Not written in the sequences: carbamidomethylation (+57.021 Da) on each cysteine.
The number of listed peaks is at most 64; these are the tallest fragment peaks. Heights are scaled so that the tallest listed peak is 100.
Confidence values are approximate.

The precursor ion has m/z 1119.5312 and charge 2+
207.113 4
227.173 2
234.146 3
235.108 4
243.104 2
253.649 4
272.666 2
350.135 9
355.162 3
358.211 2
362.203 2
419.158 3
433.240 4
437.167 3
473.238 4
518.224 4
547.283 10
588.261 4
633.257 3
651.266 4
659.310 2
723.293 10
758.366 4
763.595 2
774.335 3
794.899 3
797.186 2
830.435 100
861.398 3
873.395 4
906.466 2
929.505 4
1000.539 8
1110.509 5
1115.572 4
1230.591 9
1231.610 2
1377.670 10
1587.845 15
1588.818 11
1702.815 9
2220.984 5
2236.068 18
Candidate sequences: {"AYDSVDPLFDDAVPSVNAQSK": 0.99}
Chemical formula: C98H148N24O36
Calculated mass: 2237.0488 Da
Precursor error: -0.4 ppm
Explained intensity: 66%
Backbone bonds with an ion: 15 of 20
Species: Nematostella vectensis
Observed mass: 2237.048 Da
Order not shown by the fragments: A1-Y2, P7-L8, P14-V16, S20-K21
What each peak is: a2 207.113, y2 234.146, b2 235.108, b3 350.135, int(PLF) 358.211, y3 362.203, b4-H2O 419.158, y4 433.240, b4 437.167, int(DPLF) 473.238, b5-H2O 518.224, y5 547.283, b6-H2O 633.257, b6 651.266, y8 830.435, b8 861.398, y9 929.505, y10 1000.539, y11 1115.572, y12 1230.591, y13 1377.670, y16 1702.815

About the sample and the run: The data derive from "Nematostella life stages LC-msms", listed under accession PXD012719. Derived from Nematostella vectensis. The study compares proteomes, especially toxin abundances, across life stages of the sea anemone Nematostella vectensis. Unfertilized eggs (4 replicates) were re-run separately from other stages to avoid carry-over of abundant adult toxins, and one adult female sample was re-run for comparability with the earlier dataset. Cleaved with trypsin. Instrument = Q Exactive. Fragment m/z values are singly charged equivalents where a charge could be assigned, and as recorded otherwise.